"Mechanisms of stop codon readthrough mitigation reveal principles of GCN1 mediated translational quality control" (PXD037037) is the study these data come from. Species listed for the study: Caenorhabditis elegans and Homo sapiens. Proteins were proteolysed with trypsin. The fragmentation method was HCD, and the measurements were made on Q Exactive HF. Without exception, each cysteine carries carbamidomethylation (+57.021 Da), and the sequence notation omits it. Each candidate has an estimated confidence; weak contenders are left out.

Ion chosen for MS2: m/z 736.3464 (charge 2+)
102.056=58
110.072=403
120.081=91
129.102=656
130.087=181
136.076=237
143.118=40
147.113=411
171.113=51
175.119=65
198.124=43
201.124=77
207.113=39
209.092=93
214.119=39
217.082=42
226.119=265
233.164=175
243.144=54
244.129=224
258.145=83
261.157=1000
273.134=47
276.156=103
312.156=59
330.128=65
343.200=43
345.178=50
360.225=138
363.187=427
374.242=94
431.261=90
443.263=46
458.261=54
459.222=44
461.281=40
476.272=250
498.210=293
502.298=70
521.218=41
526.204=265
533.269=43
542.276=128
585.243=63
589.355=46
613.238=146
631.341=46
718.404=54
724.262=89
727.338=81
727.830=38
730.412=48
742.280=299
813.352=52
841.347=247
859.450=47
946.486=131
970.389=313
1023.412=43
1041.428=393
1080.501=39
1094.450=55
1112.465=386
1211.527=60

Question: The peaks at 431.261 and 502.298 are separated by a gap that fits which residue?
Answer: The two peaks differ by 71.037; this matches alanine (A), residue mass 71.037.

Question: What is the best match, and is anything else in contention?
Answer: (pyro)-QNYHSEVEAAVNK
Certainty: near certain

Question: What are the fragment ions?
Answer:
| m/z | ion |
|---|---|
| 102.056 | imm E |
| 110.072 | imm H |
| 129.102 | y1-H2O |
| 130.087 | y1-NH3 |
| 136.076 | imm Y |
| 143.118 | internal AV-CO |
| 147.113 | y1 |
| 171.113 | internal AV |
| 214.119 | internal VN |
| 217.082 | internal SE |
| 243.144 | y2-H2O |
| 244.129 | y2-NH3 |
| 261.157 | y2 |
| 343.200 | y3-NH3 |
| 360.225 | y3 |
| 431.261 | y4 |
| 498.210 | a4 |
| 502.298 | y5 |
| 521.218 | b9++ |
| 526.204 | b4 |
| 533.269 | y10-H2O++ |
| 542.276 | y10++ |
| 585.243 | a5 |
| 613.238 | b5 |
| 631.341 | y6 |
| 724.262 | b6-H2O |
| 727.338 | precursor-H2O++ |
| 727.830 | precursor-NH3++ |
| 730.412 | y7 |
| 742.280 | b6 |
| 813.352 | a7 |
| 841.347 | b7 |
| 859.450 | y8 |
| 946.486 | y9 |
| 970.389 | b8 |
| 1023.412 | b9-H2O |
| 1041.428 | b9 |
| 1094.450 | b10-H2O |
| 1112.465 | b10 |
| 1211.527 | b11 |

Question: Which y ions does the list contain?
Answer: y1, y2, y3, y4, y5, y6, y7, y8, y9 and y10.

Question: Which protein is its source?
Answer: Ferritin (ftn-2, Q9TYS3, Caenorhabditis elegans), residues 6 to 18.

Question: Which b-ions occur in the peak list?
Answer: b4, b5, b6, b7, b8, b9, b10 and b11.